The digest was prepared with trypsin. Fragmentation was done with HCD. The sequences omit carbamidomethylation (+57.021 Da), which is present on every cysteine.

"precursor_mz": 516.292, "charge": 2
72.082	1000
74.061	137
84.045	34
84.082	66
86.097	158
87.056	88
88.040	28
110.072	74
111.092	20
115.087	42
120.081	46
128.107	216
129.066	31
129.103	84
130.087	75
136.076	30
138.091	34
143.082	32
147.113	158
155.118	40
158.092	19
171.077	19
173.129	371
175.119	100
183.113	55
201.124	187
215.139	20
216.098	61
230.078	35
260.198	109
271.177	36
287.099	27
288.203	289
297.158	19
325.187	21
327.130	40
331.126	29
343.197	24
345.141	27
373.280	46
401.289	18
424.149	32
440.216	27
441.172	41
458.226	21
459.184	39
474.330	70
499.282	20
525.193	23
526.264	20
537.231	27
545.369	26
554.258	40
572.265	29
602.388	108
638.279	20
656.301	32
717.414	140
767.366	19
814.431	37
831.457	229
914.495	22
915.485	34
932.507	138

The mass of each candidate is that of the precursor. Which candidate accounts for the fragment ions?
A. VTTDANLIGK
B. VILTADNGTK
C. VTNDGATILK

The answer is C.

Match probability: 99%
Interpreted peaks:
  147.113 y1
  260.198 y2
  373.280 y3
  474.330 y4
  545.369 y5
  602.388 y6
  717.414 y7
  831.457 y8
  932.507 y9
  201.124 b2
  129.103 y1-H2O
  130.087 y1-NH3
  814.431 y8-NH3
  914.495 y9-H2O
  915.485 y9-NH3
  183.113 b2-H2O
  297.158 b3-H2O
  173.129 a2
  129.066 GA internal
  215.139 TI internal
  216.098 TN internal
  230.078 ND internal
  287.099 NDG internal
  331.126 TND internal
  343.197 GATI internal
  345.141 DGAT internal
  72.082 imm V
  74.061 imm T
  84.082 imm K-NH3
  86.097 imm L/I
  87.056 imm N
  88.040 imm D